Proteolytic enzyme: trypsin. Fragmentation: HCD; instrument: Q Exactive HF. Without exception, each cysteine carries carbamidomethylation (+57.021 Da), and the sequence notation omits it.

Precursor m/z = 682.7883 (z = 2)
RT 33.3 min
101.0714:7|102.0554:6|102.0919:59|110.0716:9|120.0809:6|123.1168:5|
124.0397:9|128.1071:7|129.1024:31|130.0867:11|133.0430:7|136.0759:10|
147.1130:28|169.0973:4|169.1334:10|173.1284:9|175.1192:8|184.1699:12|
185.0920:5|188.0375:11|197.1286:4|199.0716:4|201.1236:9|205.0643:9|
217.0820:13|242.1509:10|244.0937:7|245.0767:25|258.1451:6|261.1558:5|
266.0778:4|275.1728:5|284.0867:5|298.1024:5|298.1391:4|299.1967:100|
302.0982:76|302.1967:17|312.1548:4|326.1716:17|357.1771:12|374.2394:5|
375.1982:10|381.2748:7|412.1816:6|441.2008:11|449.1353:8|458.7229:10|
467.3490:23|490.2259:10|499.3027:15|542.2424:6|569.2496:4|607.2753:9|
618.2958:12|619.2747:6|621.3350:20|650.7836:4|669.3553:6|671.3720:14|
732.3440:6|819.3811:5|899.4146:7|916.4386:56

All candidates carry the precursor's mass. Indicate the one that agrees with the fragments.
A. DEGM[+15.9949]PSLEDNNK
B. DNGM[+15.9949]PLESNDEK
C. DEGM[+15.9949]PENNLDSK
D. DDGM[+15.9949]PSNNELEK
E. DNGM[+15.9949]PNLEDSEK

The answer is A.

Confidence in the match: 99%
Assignments: 147.1130 [y1], 261.1558 [y2], 375.1982 [y3], 490.2259 [y4], 619.2747 [y5], 819.3811 [y7], 916.4386 [y8], 458.7229 [y8++], 245.0767 [b2], 302.0982 [b3], 449.1353 [b4], 129.1024 [y1-H2O], 130.0867 [y1-NH3], 899.4146 [y8-NH3], 284.0867 [b3-H2O], 217.0820 [a2], 650.7836 [parent-CH4SO++], 542.2424 [int. PSLED], 102.0554 [E immonium]